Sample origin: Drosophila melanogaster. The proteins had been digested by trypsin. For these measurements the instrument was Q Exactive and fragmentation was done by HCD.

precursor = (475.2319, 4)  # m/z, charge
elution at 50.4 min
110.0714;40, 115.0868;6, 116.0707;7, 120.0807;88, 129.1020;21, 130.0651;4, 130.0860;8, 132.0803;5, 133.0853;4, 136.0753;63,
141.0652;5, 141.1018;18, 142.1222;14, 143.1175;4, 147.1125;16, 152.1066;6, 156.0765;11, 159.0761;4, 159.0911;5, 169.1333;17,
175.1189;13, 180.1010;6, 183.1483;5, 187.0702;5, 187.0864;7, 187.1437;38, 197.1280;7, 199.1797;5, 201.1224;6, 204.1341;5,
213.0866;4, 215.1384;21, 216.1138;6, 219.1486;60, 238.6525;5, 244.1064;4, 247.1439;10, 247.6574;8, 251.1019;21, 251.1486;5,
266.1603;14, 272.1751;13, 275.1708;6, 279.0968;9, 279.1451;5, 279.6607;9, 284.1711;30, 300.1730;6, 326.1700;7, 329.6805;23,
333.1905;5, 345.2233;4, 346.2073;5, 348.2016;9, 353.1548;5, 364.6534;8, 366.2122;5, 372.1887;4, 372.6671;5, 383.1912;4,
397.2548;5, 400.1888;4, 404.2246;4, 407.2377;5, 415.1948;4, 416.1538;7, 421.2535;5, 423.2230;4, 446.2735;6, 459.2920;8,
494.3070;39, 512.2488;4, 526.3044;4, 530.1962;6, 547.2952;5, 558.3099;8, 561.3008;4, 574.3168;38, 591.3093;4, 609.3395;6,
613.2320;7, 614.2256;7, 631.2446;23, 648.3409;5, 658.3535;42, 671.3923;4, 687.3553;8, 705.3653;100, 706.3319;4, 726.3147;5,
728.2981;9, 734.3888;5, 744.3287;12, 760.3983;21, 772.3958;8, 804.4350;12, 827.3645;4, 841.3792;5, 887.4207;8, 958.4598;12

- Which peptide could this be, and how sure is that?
  ITNHYDPVADYDPIHK (almost certain)

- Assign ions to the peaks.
  147.1125 → y1
284.1711 → y2
397.2548 → y3
494.3070 → y4
247.6574 → y4++
609.3395 → y5
772.3958 → y6
887.4207 → y7
958.4598 → y8
215.1384 → b2
744.3287 → b6
372.6671 → b6++
841.3792 → b7
129.1020 → y1-H2O
130.0860 → y1-NH3
266.1603 → y2-H2O
197.1280 → b2-H2O
726.3147 → b6-H2O
187.1437 → a2
326.1700 → internal-DPI
348.2016 → internal-PIH
353.1548 → internal-TNH
383.1912 → internal-DPVA
416.1538 → internal-HYD
530.1962 → internal-NHYD
110.0714 → immonium H
136.0753 → immonium Y

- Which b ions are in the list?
  b2, b6 and b7.